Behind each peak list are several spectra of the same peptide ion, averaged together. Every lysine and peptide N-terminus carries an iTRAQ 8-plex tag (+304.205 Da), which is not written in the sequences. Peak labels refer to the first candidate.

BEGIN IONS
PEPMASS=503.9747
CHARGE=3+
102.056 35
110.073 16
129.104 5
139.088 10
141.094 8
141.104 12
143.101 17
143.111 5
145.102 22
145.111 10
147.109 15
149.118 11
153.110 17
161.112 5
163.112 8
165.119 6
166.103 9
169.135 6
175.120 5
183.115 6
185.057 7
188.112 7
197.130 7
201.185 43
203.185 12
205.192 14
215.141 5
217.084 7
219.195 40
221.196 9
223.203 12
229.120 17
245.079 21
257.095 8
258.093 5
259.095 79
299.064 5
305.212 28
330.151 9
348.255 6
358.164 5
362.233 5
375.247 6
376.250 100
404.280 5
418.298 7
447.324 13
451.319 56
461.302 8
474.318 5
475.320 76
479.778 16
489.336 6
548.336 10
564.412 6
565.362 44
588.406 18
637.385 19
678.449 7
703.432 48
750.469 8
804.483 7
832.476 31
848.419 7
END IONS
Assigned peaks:
ion	m/z
y1	451.319
y2	565.362
y3	678.449
b1	376.250
b2	475.320
b3	588.406
b4	703.432
b5	832.476
y2-NH3	548.336
a1	348.255
a2	447.324
a5	804.483
internal LDE	358.164
imm(E)	102.056
cleaved tag	305.212
Putative peptide: AVLDELNK
How sure: very strong
Molecular formula: C53[13C]14H116N16[15N]2O20 | Theoretical neutral mass: 1508.9024 Da | Bond coverage: 7 of 7 | From protein: Periplasmic chaperone PpiD (ppiD, P0ADY1) | Taxon: Escherichia coli | Order not fixed by the main ion series: none

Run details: Species sampled: Escherichia coli. Fragmentation was done with HCD.